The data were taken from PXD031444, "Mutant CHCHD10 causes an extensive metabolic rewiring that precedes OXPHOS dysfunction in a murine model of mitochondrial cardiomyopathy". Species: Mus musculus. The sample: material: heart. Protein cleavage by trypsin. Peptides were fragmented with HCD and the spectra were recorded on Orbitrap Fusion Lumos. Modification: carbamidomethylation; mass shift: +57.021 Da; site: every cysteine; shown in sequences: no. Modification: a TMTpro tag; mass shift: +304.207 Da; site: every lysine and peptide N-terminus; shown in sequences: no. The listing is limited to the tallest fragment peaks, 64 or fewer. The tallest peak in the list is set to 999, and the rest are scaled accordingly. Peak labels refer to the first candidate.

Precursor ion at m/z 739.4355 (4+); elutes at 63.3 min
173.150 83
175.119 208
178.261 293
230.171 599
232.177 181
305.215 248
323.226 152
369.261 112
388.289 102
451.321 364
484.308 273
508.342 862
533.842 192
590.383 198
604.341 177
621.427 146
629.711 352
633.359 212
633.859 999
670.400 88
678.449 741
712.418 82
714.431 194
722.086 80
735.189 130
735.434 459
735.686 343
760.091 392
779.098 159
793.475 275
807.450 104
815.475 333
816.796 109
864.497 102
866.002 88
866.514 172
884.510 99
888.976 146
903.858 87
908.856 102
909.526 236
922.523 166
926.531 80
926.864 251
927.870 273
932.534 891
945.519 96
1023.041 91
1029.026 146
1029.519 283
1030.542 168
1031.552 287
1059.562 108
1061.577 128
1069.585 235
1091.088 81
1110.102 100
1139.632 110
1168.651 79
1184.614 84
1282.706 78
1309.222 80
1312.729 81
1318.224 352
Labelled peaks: y1 (451.321), y2 (508.342), y3 (621.427), y4 (678.449), b1++ (369.261), b3++ (484.308), b4++ (533.842), b5++ (590.383), b6++ (670.400), b8+++ (629.711), tag ion (305.215)
Proposed sequence: KTEVLCKDFENGIGK (0.99)
Modified residues: only the fixed ones
Monoisotopic mass: 2953.7053 Da
Protein's organism: Mus musculus
Neutral mass: 2953.713 Da
Order not shown by the fragments: T2-E3, K7-D8, F9-N11